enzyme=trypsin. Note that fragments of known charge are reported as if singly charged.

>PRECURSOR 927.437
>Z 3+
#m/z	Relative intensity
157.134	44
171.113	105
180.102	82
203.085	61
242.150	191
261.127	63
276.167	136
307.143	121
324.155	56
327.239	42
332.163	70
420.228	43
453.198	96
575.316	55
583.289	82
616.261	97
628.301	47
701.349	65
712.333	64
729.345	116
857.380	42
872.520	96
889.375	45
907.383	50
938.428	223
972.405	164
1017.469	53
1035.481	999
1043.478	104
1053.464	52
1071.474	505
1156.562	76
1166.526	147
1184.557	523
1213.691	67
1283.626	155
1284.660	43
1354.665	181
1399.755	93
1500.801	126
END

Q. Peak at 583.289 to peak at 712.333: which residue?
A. The interval measures 129.044 and matches glutamate (E), residue mass 129.043.

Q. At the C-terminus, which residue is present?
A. Lysine, symbol K.

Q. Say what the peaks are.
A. 171.11 (LG internal), 261.13 (LM(+15.99) internal), 307.14 (y2), 324.16 (PPE internal), 332.16 (ALM(+15.99) internal), 420.23 (y3), 453.20 (PPEE internal), 583.29 (y4), 616.26 (PPEEY internal), 712.33 (y5), 729.35 (PPEEYL internal), 857.38 (b8), 938.43 (y7), 972.41 (b9), 1017.47 (y8-H2O), 1035.48 (y8), 1043.48 (a10), 1053.46 (b10-H2O), 1071.47 (b10), 1156.56 (a11), 1166.53 (y9), 1184.56 (b11), 1283.63 (b12), 1354.67 (b13)

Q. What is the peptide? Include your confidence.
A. SELGGHFEDVIVALM(+15.99)MPPEEYLC(+57.02)K
Assignment confidence: 98%
Could also be: none found

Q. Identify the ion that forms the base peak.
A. At m/z 1035.481 the ion is y8, which denotes the last 8 residues (PPEEYLCK), charge 1+.